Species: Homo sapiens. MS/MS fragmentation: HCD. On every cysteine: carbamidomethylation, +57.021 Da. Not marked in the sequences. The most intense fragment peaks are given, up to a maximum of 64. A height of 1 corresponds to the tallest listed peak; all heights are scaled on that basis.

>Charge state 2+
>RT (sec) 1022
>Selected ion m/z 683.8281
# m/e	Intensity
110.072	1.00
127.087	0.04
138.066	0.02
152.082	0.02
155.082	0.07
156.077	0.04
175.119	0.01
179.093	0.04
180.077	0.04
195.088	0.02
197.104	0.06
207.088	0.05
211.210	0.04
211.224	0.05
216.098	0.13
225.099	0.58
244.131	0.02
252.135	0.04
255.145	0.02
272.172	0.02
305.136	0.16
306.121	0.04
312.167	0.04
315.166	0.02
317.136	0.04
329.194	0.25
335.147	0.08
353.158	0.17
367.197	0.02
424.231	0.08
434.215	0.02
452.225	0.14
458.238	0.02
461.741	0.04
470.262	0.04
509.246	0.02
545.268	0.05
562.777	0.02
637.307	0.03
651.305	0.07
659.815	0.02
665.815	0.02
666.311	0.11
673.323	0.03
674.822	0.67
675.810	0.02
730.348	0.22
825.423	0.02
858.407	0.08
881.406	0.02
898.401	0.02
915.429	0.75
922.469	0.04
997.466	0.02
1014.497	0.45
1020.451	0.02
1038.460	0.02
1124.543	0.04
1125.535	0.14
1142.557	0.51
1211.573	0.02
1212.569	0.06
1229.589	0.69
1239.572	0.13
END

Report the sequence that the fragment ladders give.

The 2+ precursor at m/z 683.8281 corresponds to a neutral mass of 1365.642 Da.

Beginning at water plus a proton (19.018), read the y ions from the C-terminus:
y1 175.119: +156.101 = R
y2 272.172: +97.053 = P
y3 329.194: +57.022 = G
y4 458.238: +129.044 = E
y5 545.268: +87.030 = S
y6 673.323: +128.055 = Q
y7 730.348: +57.025 = G
y8 858.407: +128.059 = Q
y9 915.429: +57.022 = G
y10 1014.497: +99.068 = V
y11 1142.557: +128.060 = Q
y12 1229.589: +87.032 = S
From the final y ion to the full peptide (MH+): 137.06 = H

b ions read from the N-terminal end; the starting point is a proton (1.007):
b2 225.099: +224.092 = a gap (could be H + S, in either order)
b3 353.158: +128.059 = Q
b4 452.225: +99.067 = V
b5 509.246: +57.021 = G
b6 637.307: +128.061 = Q
b ion 1038.460: +401.153 = residues left unassigned
Beyond the last b ion, up to the whole peptide (MH+, less water): 310.18 = residues left unassigned

Calculated mass 1365.639 Da; matched peptide HSQVGQGQSEGPR.

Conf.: 99%
Matched peaks:
immonium H 110.072
y9 915.429
y12 1229.589
prec-H2O(2+) 674.822
b2 225.099
y11 1142.557
y10 1014.497
y3 329.194
y7 730.348
b3 353.158
b4 452.225
y11-NH3 1125.535
int(SQ) 216.098
y8 858.407
a4 424.231
b3-H2O 335.147
int(GP) 155.082
a2 197.104
y12-NH3 1212.569
y5 545.268
b2-H2O 207.088
y3-NH3 312.167
int(GP-CO) 127.087
y11-H2O 1124.543
b6 637.307
y6 673.323
y4 458.238
b4-H2O 434.215
b10-H2O 1020.451
y9-NH3 898.401
b5 509.246
b10 1038.460
y12-H2O 1211.573
y2-NH3 255.145
y2 272.172
int(SQV) 315.166
y11-H2O(2+) 562.777
y10-NH3 997.466
y1 175.119